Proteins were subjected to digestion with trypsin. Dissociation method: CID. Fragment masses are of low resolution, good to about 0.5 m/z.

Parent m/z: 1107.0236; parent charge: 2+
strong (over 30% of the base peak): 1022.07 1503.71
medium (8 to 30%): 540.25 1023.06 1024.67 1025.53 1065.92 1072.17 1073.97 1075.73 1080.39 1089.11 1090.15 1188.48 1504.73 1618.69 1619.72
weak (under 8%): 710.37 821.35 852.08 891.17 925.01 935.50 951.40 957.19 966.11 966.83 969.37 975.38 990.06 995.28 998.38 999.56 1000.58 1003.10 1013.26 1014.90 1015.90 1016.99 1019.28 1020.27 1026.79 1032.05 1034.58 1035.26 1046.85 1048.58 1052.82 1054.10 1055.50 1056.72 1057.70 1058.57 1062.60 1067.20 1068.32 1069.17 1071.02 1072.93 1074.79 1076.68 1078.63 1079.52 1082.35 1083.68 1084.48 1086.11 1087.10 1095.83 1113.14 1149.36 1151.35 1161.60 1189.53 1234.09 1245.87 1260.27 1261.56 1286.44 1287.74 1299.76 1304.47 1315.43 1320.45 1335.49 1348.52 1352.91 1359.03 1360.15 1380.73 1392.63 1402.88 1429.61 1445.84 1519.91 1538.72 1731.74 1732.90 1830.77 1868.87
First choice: AVPDVLDPAFYGFSESDLDR
Confidence: firm
Close rivals: none close
Mods: none
Elemental formula: C100H145N23O34
Error: +0.1 ppm
Intensity explained: 41%
Cleavages seen: 8 of 19
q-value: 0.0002
Order taken from the database: A1-V2, P3-D4, P8-A9, Y11-F13, S14-R20
Peak identities: 1022.07: y18^2; 1503.71: y13; 1618.69: y14; 1188.48: y10; 1504.73: y13 isotope; 1025.53: b10 or y9; 1619.72: y14 isotope; 1731.74: y15; 710.37: b7; 821.35: y7; 1335.49: y11; 1392.63: b13; 1830.77: y16; 951.40: y8-NH3; 1189.53: y10 isotope; 1732.90: y15 isotope